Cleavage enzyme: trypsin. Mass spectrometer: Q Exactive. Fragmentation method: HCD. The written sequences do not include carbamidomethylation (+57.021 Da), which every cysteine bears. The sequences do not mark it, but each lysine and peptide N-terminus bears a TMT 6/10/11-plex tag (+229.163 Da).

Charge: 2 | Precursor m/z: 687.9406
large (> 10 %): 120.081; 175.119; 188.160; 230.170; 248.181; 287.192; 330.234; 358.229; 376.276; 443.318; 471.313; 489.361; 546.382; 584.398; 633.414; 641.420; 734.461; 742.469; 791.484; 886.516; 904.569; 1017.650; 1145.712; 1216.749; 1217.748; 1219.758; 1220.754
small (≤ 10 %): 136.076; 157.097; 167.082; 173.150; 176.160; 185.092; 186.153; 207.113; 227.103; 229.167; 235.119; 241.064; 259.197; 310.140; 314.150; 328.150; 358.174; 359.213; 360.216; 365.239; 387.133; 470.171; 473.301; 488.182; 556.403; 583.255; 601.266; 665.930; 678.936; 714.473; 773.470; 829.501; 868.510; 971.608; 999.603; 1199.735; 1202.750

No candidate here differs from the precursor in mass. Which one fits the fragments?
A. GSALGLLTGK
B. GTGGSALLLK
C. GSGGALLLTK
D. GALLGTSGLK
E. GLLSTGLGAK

Choose D, GALLGTSGLK. Per candidate, the matched b and y ions number 3 for A, 5 for B, 3 for C, 17 for D and 3 for E.

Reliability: 0.99
Peak assignments: y1 = 376.276; y2 = 489.361; y3 = 546.382; y4 = 633.414; y5 = 734.461; y6 = 791.484; y7 = 904.569; y8 = 1017.650; b1 = 287.192; b2 = 358.229; b3 = 471.313; b4 = 584.398; b5 = 641.420; b6 = 742.469; b7 = 829.501; b8 = 886.516; b9 = 999.603; y6-H2O = 773.470; b8-H2O = 868.510; a1 = 259.197; a2 = 330.234; a3 = 443.318; a4 = 556.403; a6 = 714.473; a9 = 971.608; p-H2O++ = 678.936; cleaved tag = 230.170